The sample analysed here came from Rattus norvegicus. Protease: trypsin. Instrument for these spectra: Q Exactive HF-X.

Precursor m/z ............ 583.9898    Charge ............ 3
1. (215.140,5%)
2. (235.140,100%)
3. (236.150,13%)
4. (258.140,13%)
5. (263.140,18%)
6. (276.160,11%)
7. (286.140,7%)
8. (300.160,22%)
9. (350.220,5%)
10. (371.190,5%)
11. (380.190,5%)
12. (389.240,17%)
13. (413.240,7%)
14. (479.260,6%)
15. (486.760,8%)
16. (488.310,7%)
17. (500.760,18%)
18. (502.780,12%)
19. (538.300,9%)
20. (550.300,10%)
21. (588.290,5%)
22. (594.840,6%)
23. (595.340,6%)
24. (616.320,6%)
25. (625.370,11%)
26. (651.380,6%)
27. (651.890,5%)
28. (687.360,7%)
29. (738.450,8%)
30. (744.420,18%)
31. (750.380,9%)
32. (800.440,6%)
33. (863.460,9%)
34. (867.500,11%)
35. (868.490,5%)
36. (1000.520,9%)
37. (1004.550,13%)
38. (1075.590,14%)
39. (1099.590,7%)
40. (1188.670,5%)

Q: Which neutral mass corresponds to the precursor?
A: Subtract 1.00728 from the m/z and multiply the result by 3: 1748.948 Da.

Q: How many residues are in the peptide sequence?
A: Its length is 15 residues.

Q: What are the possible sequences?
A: YVADILAHEIHVLEK
Confidence: 0.99
Could also be: none found

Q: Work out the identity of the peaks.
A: 276.160: y2+, 389.240: y3+, 488.310: y4+, 625.370: y5+, 738.450: y6+, 867.500: y7+, 1004.550: y8+, 502.780: y8++, 1075.590: y9+, 538.300: y9++, 1188.670: y10+, 594.840: y10++, 651.380: y11++, 744.420: y13++, 263.140: b2+, 258.140: y2-H2O+, 235.140: a2+, 286.140: VAD internal, 350.220: IHV internal, 413.240: ADIL internal, 479.260: EIHV internal, 595.340: y10++ iso1